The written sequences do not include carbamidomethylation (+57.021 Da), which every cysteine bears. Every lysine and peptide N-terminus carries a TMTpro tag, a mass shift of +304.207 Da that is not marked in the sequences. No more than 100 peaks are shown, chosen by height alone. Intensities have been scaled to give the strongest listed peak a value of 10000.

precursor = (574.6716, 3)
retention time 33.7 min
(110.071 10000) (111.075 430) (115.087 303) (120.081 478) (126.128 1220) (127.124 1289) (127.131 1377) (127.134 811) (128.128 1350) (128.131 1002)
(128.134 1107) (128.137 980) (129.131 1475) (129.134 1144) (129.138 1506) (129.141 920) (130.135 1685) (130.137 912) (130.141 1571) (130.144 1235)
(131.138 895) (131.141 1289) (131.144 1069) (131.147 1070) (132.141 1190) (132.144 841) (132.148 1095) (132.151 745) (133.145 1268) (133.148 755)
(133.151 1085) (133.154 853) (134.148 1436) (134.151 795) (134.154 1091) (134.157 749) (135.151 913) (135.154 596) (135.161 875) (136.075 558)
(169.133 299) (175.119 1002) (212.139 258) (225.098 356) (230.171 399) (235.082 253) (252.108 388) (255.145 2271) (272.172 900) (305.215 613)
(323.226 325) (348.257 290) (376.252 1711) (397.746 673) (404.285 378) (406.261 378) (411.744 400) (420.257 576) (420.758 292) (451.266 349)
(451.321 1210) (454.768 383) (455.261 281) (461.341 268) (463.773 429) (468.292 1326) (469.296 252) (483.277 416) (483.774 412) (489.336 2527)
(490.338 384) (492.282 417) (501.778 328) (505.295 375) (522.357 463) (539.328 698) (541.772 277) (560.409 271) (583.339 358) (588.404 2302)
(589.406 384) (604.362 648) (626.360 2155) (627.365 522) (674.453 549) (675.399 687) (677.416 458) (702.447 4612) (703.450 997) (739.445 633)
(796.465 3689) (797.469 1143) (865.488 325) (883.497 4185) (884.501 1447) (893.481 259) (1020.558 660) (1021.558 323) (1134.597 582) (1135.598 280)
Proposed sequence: ALVNHSGLSAPVPR - very high, 99%
Chemical formula: C70[13C]7H129N21[15N]2O21
Intensity explained: 91%
Bond coverage: 12 of 13
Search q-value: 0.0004
Protein's organism: Homo sapiens
Order not shown by the fragments: P11-V12
Matched peaks:
110.07  immonium H
111.08  immonium H isotope
126.13  reporter
127.12  reporter
127.13  reporter
127.13  reporter
128.13  reporter
128.13  reporter
128.13  reporter
128.14  reporter
129.13  reporter
129.13  reporter
129.14  reporter
129.14  reporter
130.14  reporter
130.14  reporter
130.14  reporter
130.14  reporter
131.14  reporter
131.14  reporter
131.14  reporter
131.15  reporter
132.14  reporter
132.14  reporter
132.15  reporter
132.15  reporter
133.15  reporter
133.15  reporter
133.15  reporter
133.15  reporter
134.15  reporter
134.15  reporter
134.15  reporter
134.16  reporter
135.15  reporter
135.15  reporter
135.16  reporter
175.12  y1
225.10  int(HS)
252.11  int(NH)
255.15  y2-NH3
272.17  y2
305.22  cleaved tag
348.26  a1
376.25  b1
411.74  b5-NH3(2+)
420.26  b5(2+)
420.76  b5(2+) isotope
451.27  y4-NH3
454.77  b6-H2O(2+)
455.26  b6-NH3(2+)
461.34  a2
463.77  b6(2+)
468.29  y4
469.30  y4 isotope
483.28  b7-H2O(2+)
489.34  b2
490.34  b2 isotope
492.28  b7(2+)
501.78  y10-H2O(2+)
539.33  y5
560.41  a3
583.34  b9-H2O(2+)
588.40  b3
589.41  b3 isotope
626.36  y6
627.37  y6 isotope
674.45  a4
702.45  b4
703.45  b4 isotope
739.45  y7
796.47  y8
797.47  y8 isotope
865.49  y9-H2O
883.50  y9
884.50  y9 isotope
1020.56  y10
1021.56  y10 isotope
1134.60  y11
1135.60  y11 isotope

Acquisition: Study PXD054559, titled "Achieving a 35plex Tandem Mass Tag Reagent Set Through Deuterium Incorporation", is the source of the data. Organism: Homo sapiens. Cleaved with trypsin. The experiment used HCD for fragmentation.